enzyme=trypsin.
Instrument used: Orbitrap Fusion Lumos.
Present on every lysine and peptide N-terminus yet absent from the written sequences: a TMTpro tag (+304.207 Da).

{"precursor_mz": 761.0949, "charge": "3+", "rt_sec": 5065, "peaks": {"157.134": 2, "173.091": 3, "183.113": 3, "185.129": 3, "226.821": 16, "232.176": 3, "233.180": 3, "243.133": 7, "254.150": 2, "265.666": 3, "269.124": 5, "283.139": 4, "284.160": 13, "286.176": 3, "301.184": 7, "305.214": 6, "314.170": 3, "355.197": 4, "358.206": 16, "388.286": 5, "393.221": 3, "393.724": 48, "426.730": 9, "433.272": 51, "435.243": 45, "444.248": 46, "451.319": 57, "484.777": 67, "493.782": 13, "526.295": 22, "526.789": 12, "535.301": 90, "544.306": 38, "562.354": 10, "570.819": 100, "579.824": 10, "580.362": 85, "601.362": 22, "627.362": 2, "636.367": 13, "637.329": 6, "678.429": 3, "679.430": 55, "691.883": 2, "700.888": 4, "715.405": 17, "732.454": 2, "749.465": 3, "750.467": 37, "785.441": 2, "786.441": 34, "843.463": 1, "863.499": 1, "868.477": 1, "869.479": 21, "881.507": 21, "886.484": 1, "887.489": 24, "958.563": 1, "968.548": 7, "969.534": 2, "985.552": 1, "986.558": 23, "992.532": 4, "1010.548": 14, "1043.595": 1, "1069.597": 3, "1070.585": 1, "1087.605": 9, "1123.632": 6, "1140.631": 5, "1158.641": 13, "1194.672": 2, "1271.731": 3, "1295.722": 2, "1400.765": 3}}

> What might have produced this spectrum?
QPANATVTAIEMAVEK - secure

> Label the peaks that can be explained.
y1: 451.319
y2: 580.362
y3: 679.430
y4: 750.467
y5: 881.507
y6: 1010.548
y7: 1123.632
y8: 1194.672
y9: 1295.722
b1: 433.272
b3: 601.362
b4: 715.405
b5: 786.441
b6: 887.489
b7: 986.558
b8: 1087.605
b9: 1158.641
b10: 1271.731
b11: 1400.765
y2-H2O: 562.354
y4-H2O: 732.454
y5-H2O: 863.499
y6-H2O: 992.532
b6-H2O: 869.479
b7-H2O: 968.548
b7-NH3: 969.534
b8-H2O: 1069.597
b8-NH3: 1070.585
b9-H2O: 1140.631
a7: 958.563
int(AI-CO): 157.134
int(AT): 173.091
int(AI): 185.129
int(IE): 243.133
int(PAN): 283.139
int(TAI): 286.176
int(AIE): 314.170
intact tag: 305.214